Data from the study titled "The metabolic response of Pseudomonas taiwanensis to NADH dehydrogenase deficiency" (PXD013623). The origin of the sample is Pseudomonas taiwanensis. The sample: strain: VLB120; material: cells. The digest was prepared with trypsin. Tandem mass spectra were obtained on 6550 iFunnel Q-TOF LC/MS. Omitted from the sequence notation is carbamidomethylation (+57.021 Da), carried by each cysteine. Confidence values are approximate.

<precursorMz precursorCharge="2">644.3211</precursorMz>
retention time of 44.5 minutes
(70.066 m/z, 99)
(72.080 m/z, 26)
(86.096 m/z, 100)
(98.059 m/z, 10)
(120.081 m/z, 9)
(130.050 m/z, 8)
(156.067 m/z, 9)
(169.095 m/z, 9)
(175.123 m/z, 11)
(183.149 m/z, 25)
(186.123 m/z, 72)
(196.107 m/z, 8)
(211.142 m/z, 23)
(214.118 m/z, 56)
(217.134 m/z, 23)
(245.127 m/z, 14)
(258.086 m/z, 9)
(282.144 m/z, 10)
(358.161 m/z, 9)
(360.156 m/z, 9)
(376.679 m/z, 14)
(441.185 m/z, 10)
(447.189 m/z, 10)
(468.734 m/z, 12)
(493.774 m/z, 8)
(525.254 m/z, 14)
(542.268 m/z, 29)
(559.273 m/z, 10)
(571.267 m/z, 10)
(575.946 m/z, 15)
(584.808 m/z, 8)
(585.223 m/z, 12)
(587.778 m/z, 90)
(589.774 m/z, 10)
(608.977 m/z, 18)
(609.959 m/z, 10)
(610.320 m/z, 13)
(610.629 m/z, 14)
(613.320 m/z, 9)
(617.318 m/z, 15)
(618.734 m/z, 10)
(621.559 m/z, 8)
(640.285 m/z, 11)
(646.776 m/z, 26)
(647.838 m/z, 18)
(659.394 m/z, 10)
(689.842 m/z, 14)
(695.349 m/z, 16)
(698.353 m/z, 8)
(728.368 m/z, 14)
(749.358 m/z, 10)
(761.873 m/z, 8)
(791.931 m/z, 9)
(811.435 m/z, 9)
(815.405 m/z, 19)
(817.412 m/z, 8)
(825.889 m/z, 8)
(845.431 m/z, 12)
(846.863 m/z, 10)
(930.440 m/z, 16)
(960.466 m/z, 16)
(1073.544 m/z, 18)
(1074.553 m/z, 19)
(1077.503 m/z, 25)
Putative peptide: LPFDSSVGYFR
ID confidence: high
Error: -1.5 ppm
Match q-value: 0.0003
Organism: Pseudomonas taiwanensis
Marked peaks: 70.066: imm(P); 72.080: imm(V); 86.096: imm(L/I); 120.081: imm(F); 183.149: a(2)+; 211.142: b(2)+; 217.134: int(PF-CO); 245.127: int(PF); 360.156: int(PFD); 447.189: int(PFDS); 525.254: y(4)-NH3+; 542.268: y(4)+; 587.778: y(10)++; 728.368: y(6)+; 815.405: y(7)+; 930.440: y(8)+; 1077.503: y(9)+